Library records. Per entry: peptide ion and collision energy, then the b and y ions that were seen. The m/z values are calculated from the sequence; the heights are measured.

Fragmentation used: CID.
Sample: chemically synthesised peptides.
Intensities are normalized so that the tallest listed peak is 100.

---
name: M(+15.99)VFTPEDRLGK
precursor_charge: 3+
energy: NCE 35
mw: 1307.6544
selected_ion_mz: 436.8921
MZ: [147.11,159.11,204.13,237.16,247.11,294.68,317.22,359.20,407.72,458.25,473.32,495.23,531.78,553.27,581.32,581.78,588.35,592.28,717.39,721.32,814.44,836.35]
I: [1,3,2,3,15,26,1,1,44,25,3,2,100,2,16,16,7,1,1,3,4,1]
assignment: ["y1","y3++","y2","y4++","b2","y5++","y3","y6++","y7++","y8++","y4","b4","y9++","b9++","y10++","b10++","y5","b5","y6","b6","y7","b7"]

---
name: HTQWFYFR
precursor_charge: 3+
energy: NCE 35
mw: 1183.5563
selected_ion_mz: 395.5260
MZ: [120.06,161.60,175.12,184.09,239.11,243.13,277.13,316.66,322.19,350.66,367.17,409.70,432.20,473.73,485.25,505.73,524.26,553.25,632.32,700.32,818.40,863.38]
I: [6,1,2,1,1,11,17,20,15,74,29,4,10,1,100,1,1,18,14,7,1,1]
assignment: ["b2++","y2++","y1","b3++","b2","y3++","b4++","y4++","y2","b5++","b3","y5++","b6++","y6++","y3","b7++","y7++","b4","y4","b5","y5","b6"]

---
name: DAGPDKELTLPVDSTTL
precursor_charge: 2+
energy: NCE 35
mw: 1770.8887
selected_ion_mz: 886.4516
MZ: [334.20,341.15,421.23,456.17,464.22,536.26,569.29,584.27,635.32,676.34,713.31,716.38,719.86,732.38,764.91,770.38,793.42,820.90,826.39,828.94,845.46,927.44,946.51,1040.53,1059.59,1137.58,1188.64,1236.65,1316.73,1351.67,1431.76,1438.71,1528.81,1539.75,1640.80,1656.87]
I: [1,1,1,2,3,3,2,3,2,3,6,4,6,100,9,12,10,50,12,30,20,11,5,99,3,2,2,8,2,3,1,2,1,1,1,1]
assignment: ["y3","b4","y4","b5","b9++","y5","b11++","b6","y6","b13++","b7","y13++","b14++","y7","y14++","b15++","y15++","b16++","b8","y16++","y8","b9","y9","b10","y10","b11","y11","b12","y12","b13","y13","b14","y14","b15","b16","y16"]

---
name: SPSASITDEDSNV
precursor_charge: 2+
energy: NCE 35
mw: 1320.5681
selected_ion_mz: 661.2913
MZ: [232.13,272.12,319.16,343.16,430.19,434.19,543.28,563.23,644.33,678.26,759.35,779.31,888.39,892.39,979.42,1003.42,1050.46,1090.45,1137.49,1204.50]
I: [14,2,6,9,10,15,100,19,97,27,22,65,48,14,10,41,3,37,1,32]
assignment: ["y2","b3","y3","b4","b5","y4","b6","y5","b7","y6","b8","y7","b9","y8","y9","b10","y10","b11","y11","b12"]